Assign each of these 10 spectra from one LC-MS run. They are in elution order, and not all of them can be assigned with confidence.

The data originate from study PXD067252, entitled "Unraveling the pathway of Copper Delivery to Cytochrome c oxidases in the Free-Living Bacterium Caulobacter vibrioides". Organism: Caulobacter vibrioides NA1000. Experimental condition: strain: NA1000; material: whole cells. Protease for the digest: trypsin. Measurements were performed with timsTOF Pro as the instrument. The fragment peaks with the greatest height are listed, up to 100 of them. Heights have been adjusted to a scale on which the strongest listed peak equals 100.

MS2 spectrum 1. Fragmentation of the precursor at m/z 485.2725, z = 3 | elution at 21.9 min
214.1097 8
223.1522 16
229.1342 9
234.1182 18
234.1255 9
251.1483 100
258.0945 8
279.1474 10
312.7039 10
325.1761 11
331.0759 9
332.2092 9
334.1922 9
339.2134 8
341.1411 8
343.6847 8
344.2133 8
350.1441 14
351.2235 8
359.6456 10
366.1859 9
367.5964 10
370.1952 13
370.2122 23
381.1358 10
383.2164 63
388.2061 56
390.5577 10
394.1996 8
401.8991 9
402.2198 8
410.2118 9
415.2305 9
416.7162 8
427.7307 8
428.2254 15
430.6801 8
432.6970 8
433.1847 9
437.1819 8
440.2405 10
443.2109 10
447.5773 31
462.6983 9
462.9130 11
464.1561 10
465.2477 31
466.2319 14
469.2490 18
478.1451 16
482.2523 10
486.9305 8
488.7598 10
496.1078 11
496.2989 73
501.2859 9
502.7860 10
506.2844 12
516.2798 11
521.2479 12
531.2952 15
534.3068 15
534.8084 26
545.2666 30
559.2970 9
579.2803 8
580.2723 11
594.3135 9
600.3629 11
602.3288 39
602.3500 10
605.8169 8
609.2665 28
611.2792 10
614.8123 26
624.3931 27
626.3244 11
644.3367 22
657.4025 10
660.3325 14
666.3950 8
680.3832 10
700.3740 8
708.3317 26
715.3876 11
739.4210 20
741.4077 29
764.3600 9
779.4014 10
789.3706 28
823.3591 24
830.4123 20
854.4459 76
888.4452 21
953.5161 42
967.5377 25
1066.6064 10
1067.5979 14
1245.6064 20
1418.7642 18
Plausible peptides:
* LHHLVDDKIHAR [99%]
Molecular formula: C64H104N22O17
Precursor mass error: +0.5 ppm
From protein: DNA-directed RNA polymerase subunit beta (rpoB, B8GZW7)
Residues: 1249-1260
Residues the ladder does not order: H10-R12
Assignments: 223.1522: a2, 251.1483: b2, 312.7039: y5++, 366.1859: y3-NH3, 370.1952: b3-H2O, 370.2122: y6++, 383.2164: y3, 388.2061: b3, 427.7307: y7++, 443.2109: int LVDD, 447.5773: y11+++, 465.2477: int HLVD, 496.2989: y4, 501.2859: b4, 600.3629: b5, 602.3288: y10++, 624.3931: y5, 715.3876: b6, 739.4210: y6, 830.4123: b7, 854.4459: y7, 953.5161: y8, 1066.6064: y9

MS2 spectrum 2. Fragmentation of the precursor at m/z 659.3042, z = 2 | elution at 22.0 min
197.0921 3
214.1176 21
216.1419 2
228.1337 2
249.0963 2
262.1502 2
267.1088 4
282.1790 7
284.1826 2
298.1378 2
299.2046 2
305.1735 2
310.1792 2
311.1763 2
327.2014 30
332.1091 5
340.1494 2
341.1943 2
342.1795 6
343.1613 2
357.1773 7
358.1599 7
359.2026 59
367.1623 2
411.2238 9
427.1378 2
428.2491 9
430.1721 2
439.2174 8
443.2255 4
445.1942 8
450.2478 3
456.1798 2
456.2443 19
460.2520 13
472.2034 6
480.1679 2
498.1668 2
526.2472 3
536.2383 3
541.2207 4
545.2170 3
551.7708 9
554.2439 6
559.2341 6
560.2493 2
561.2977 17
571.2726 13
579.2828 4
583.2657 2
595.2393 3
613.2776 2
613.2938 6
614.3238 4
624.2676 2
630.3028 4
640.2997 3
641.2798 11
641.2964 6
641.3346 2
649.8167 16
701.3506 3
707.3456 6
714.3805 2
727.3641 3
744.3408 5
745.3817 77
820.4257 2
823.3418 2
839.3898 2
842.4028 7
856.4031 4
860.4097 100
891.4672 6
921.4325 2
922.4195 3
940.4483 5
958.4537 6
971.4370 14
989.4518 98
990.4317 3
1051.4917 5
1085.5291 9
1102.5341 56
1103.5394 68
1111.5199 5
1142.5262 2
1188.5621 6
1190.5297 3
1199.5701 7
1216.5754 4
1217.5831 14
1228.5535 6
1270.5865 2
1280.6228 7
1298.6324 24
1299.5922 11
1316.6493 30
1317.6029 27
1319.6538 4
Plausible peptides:
* EHC[+57.0215]AIQEAGFR [90%]
Molecular formula: C55H84N18O18S
Precursor mass error: +0.5 ppm
From protein: Error-prone DNA polymerase (dnaE2, B8H427)
Residues: 206-216
Residues the ladder does not order: A8-R11
Assignments: 249.0963: b2-H2O, 267.1088: b2, 427.1378: b3, 450.2478: y4, 480.1679: b4-H2O, 498.1668: b4, 526.2472: y9++, 579.2828: y5, 707.3456: y6, 820.4257: y7, 891.4672: y8, 1051.4917: y9, 1188.5621: y10, 1317.6029: p
Likely also present: VNIEDSPTTPSR, charge 2, m/z 658.33; its peaks: 214.1176: b2, 262.1502: y2, 327.2014: b3, 359.2026: y3, 456.2443: b4, 460.2520: y4, 561.2977: y5, 571.2726: b5, 745.3817: y7, 856.4031: b8, 860.4097: y8, 989.4518: y9, 1102.5341: y10, 1216.5754: y11

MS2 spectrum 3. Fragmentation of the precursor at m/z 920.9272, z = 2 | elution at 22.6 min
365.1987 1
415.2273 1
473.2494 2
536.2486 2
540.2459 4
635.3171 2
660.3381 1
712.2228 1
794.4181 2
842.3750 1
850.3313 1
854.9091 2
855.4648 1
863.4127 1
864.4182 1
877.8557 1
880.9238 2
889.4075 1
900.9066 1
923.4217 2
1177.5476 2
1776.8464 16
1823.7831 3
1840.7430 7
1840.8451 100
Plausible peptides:
* DVSREDAYAAVQGNAM[+15.9949]K [60%]
Assignments: 415.2273: y4-CH4SO, 536.2486: y5, 854.9091: y16-NH3++, 863.4127: y16++, 1177.5476: b11, 1840.8451: p

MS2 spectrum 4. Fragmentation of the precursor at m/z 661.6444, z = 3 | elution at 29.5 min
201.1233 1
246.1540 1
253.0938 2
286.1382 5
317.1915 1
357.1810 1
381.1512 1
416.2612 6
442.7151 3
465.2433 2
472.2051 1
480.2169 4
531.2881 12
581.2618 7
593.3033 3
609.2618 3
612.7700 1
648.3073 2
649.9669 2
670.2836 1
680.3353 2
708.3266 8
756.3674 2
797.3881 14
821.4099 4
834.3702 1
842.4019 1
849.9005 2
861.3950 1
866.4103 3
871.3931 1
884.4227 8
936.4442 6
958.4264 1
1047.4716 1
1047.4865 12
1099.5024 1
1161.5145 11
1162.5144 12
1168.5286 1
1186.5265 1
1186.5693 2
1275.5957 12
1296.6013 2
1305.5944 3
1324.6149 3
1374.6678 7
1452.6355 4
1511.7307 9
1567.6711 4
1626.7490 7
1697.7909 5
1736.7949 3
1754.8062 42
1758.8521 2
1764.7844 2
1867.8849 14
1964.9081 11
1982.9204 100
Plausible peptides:
* DLGADHVIDYSHEDVAAR [99%]
Molecular formula: C84H127N25O31
Precursor mass error: -0.8 ppm
From protein: Quinone oxidoreductase (qor, A0A0H3CEK4)
Residues: 180-197
Residues the ladder does not order: H12-E13, A17-R18
Assignments: 201.1233: a2, 246.1540: y2, 253.0938: int DH, 286.1382: b3, 317.1915: y3, 357.1810: b4, 381.1512: int GADH, 416.2612: y4, 442.7151: y8++, 465.2433: int DHVI, 472.2051: b5, 531.2881: y5, 609.2618: b6, 680.3353: a7, 708.3266: b7, 756.3674: y13++, 797.3881: y7, 821.4099: b8, 866.4103: y8-H2O, 884.4227: y8, 936.4442: b9, 1047.4865: y9, 1099.5024: b10, 1162.5144: y10, 1168.5286: b11-H2O, 1186.5265: b11, 1275.5957: y11, 1305.5944: b12-H2O, 1374.6678: y12, 1452.6355: b13, 1511.7307: y13, 1567.6711: b14, 1626.7490: y14, 1697.7909: y15, 1736.7949: y16-H2O, 1754.8062: y16, 1867.8849: y17, 1982.9204: p

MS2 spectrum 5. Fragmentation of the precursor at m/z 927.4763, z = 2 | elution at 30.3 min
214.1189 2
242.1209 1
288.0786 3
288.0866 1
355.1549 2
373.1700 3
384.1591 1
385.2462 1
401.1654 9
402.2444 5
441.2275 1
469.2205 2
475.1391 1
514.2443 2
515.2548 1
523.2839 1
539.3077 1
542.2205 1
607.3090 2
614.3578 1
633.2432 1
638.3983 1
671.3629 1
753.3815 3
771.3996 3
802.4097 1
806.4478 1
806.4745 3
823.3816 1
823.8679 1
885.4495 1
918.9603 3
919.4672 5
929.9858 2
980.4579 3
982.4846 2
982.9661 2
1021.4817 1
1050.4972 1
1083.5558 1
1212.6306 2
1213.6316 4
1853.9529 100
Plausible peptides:
* GDDLLKENYPAVHAVGR [99%]
Molecular formula: C81H128N24O26
Precursor mass error: -2.8 ppm
From protein: Leucyl aminopeptidase (CCNA_03032, A0A0H3CDR6)
Residues: 188-204
Residues the ladder does not order: G1-D3, P10-V12, A14-R17
Assignments: 288.0866: b3, 401.1654: b4, 402.2444: y4, 514.2443: b5, 539.3077: y5, 753.3815: b7-H2O, 771.3996: b7, 806.4745: y8, 885.4495: b8, 918.9603: p-NH3++, 919.4672: p-NH3++ isotope, 1083.5558: y10, 1212.6306: y11, 1853.9529: p

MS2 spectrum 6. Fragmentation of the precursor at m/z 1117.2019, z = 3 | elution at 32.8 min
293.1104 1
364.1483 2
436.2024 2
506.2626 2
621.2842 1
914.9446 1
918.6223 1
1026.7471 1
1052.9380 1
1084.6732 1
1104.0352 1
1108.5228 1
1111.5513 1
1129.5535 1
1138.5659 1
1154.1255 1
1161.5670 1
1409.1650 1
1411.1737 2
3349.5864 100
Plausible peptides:
* AEYAVSPDTAIYATATGNKKDYDTNVATQDR [60%]
Assignments: 364.1483: b3, 621.2842: b6, 3349.5864: p

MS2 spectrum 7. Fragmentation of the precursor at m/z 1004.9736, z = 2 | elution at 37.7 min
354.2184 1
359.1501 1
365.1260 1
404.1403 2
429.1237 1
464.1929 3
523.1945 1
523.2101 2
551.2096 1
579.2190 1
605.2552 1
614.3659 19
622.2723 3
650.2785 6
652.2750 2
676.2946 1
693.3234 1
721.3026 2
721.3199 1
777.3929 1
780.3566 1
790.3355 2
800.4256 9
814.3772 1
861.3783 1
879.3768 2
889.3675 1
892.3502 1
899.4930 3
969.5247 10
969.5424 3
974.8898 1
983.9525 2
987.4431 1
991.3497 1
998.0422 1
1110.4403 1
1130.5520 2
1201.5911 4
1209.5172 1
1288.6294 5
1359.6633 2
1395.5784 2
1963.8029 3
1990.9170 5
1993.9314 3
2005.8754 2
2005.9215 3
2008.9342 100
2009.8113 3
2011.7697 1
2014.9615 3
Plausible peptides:
* WGC[+57.0215]FVASAC[+57.0215]AVGEPQTLR [99%]
Molecular formula: C87H133N25O26S2
Precursor mass error: +1.6 ppm
From protein: Alkyl hydroperoxide reductase AhpD (ahpD, B8GVX4)
Residues: 36-53
Residues the ladder does not order: W1-C3, C9-A10, G12-E13, P14-R18
Assignments: 365.1260: int GC[+57.0215]F, 404.1403: b3, 464.1929: int GC[+57.0215]FV, 523.2101: a4, 551.2096: b4, 614.3659: y5, 650.2785: b5, 721.3199: b6, 790.3355: b7-H2O, 800.4256: y7, 861.3783: b8-H2O, 879.3768: b8, 899.4930: y8, 1110.4403: b10, 1130.5520: y10, 1201.5911: y11, 1209.5172: b11, 1288.6294: y12, 1359.6633: y13, 1395.5784: b13, 2008.9342: p

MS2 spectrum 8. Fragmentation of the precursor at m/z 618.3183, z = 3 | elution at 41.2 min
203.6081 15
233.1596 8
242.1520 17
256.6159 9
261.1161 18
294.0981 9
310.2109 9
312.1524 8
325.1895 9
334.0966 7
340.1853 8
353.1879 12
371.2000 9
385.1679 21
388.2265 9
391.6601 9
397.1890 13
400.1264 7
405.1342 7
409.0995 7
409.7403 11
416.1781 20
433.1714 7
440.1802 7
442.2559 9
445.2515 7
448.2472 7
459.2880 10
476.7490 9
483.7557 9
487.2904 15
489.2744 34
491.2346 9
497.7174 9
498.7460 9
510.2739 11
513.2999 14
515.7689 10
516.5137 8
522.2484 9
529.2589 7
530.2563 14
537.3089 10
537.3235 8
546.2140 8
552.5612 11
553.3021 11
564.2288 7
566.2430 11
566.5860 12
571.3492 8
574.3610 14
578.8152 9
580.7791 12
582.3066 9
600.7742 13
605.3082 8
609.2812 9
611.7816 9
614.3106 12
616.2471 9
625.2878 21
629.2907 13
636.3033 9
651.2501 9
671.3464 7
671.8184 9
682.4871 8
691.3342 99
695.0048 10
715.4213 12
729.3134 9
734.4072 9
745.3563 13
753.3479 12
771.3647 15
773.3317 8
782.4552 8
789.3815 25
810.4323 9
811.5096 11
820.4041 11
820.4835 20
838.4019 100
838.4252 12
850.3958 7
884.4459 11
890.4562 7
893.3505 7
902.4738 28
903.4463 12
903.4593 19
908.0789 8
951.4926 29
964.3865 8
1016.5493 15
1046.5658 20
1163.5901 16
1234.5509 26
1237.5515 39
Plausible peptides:
* LQTGEPYLIFSDTVNR [99%]
Molecular formula: C83H129N21O27
Precursor mass error: -1.9 ppm
From protein: Ribonucleoside-diphosphate reductase (CCNA_03607, A0A0H3CC10)
Residues: 270-285
Residues the ladder does not order: L1-Q2, T3-E5, S11-D12, V14-R16
Assignments: 242.1520: b2, 325.1895: b3-H2O, 371.2000: y3-NH3, 385.1679: int TGEP, 388.2265: y3, 416.1781: int QTGE, 487.2904: int PYLI, 489.2744: y4, 529.2589: b5, 537.3089: int YLIF, 605.3082: y10-H2O++, 609.2812: b6-NH3, 614.3106: y10++, 691.3342: y6, 771.3647: b7-H2O, 789.3815: b7, 820.4041: y7-H2O, 838.4019: y7, 884.4459: b8-H2O, 902.4738: b8, 951.4926: y8, 1046.5658: y9-H2O

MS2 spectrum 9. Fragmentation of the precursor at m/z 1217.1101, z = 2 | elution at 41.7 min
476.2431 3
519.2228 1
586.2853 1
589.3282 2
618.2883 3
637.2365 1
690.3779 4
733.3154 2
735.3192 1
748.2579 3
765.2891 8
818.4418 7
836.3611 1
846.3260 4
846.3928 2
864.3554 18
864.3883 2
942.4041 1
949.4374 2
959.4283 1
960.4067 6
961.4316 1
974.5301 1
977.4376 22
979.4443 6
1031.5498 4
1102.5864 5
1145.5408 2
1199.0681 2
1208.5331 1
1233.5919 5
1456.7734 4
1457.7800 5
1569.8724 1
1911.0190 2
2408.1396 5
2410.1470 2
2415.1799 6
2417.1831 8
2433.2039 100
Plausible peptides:
* MDFENQVIPASVAGGVGATLTNGGK [99%]
Molecular formula: C104H169N29O36S
Precursor mass error: +2.1 ppm
From protein: TonB-dependent receptor (CCNA_00138, A0A0H3C625)
Residues: 538-562
Residues the ladder does not order: M1-E4, P9-A10, S11-V12, G15-V16, G17-A18, T21-K25
Assignments: 476.2431: y5, 519.2228: int FENQ, 589.3282: y6, 637.2365: b5, 690.3779: y7, 748.2579: b6-NH3, 765.2891: b6, 818.4418: y9, 836.3611: a7, 864.3554: b7, 959.4283: b8-H2O, 960.4067: b8-NH3, 974.5301: y11, 977.4376: b8, 1031.5498: y12, 1102.5864: y13, 1145.5408: b10, 1456.7734: y17, 1457.7800: y17 isotope, 1569.8724: y18, 1911.0190: y21, 2433.2039: p

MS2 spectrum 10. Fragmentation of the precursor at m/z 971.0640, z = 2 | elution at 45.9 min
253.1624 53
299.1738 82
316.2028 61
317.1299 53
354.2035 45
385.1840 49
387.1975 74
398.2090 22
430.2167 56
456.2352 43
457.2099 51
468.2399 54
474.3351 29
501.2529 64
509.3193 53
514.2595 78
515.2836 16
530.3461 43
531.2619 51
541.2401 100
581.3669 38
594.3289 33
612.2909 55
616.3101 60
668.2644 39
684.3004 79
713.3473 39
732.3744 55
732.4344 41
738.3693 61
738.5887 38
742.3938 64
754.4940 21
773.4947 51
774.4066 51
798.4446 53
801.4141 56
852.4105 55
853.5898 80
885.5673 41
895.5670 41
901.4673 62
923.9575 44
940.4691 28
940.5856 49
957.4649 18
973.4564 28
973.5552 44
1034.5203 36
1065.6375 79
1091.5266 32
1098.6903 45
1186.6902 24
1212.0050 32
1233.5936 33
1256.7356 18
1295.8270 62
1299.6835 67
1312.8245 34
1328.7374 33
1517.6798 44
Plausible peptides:
* MANIAQTINVLQAVILTK [90%]
Molecular formula: C86H153N23O25S
Precursor mass error: +0.3 ppm
From protein: non-reducing end alpha-L-arabinofuranosidase (abfA, A0A0H3C6Q9)
Residues: 364-381
Residues the ladder does not order: M1-N3, T7-I8, L11-V14, I15-K18
Assignments: 317.1299: b3, 430.2167: b4, 474.3351: y4, 501.2529: b5, 612.2909: b6-NH3, 754.4940: y7-H2O, 885.5673: y8, 940.4691: b9-NH3, 957.4649: b9, 1098.6903: y10, 1312.8245: y12